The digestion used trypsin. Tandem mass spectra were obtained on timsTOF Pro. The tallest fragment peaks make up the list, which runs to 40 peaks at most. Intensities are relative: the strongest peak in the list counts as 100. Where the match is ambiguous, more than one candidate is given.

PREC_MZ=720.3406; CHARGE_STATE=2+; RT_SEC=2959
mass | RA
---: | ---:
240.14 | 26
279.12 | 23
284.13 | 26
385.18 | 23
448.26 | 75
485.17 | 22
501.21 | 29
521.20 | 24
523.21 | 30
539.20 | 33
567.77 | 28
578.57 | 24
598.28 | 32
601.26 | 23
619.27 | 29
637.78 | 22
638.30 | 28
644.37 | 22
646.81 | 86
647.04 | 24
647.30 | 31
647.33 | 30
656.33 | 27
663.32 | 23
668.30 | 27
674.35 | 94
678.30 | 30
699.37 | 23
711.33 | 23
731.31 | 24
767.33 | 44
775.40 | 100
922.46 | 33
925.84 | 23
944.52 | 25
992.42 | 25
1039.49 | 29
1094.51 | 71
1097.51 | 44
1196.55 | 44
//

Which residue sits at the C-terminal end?
Lysine, i.e. K.

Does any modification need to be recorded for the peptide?
No, none.

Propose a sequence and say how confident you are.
{"FPTGDFTPEIGMK": "confident"}

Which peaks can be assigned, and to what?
{"385.18": "b4-H2O", "448.26": "y4", "598.28": "y11++", "619.27": "int. PTGDFT", "646.81": "y12++", "674.35": "y6", "711.33": "precursor-H2O++", "775.40": "y7", "922.46": "y8", "992.42": "b9", "1094.51": "y10"}

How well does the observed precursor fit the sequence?
That is an error of -9.4 ppm, since the calculated m/z is 720.3474.

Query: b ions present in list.
b9.

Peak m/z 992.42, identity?
The annotation at m/z 992.42 is b9, which stands for the first 9 residues (FPTGDFTPE), charge 1+.

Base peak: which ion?
Ion: y7. m/z: 775.40. Corresponds to the last 7 residues (TPEIGMK), charge 1+.